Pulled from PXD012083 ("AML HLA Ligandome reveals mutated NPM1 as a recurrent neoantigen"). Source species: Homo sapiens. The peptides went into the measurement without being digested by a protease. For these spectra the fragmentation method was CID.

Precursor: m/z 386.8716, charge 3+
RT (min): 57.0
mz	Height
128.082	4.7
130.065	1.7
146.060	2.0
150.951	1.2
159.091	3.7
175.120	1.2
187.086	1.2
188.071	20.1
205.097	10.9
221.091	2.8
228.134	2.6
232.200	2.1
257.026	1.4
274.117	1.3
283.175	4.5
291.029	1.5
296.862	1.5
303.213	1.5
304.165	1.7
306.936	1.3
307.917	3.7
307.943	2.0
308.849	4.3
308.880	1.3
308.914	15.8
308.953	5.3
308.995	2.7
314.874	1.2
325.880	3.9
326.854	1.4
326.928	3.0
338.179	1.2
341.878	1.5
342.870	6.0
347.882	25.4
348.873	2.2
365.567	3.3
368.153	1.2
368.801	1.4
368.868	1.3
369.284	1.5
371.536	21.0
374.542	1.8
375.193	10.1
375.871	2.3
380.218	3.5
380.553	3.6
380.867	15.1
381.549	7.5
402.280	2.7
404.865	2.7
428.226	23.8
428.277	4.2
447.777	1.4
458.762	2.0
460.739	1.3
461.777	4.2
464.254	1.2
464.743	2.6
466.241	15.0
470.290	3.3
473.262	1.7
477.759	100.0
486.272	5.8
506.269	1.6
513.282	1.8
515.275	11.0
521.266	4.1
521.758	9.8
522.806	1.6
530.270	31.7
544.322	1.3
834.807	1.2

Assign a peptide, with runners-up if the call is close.
VQREARDVW
Confidence in the match: 0.99

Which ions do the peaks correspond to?
imm. W 159.091
y(1)-H2O 187.086
y(1) 205.097
b(2) 228.134
y(2) 304.165
prec-H2O^3 380.867
b(7)^2 428.226
y(7)^2 466.241
b(8)^2 477.759
b(4) 513.282
y(8)-H2O^2 521.266
y(8)-NH3^2 521.758
y(8)^2 530.270

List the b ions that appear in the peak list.
b2, b4, b7 and b8.

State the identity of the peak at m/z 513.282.
You are looking at b(4) at m/z 513.282, which corresponds to the first 4 residues (VQRE), charge 1+.

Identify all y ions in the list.
y1, y2, y7 and y8.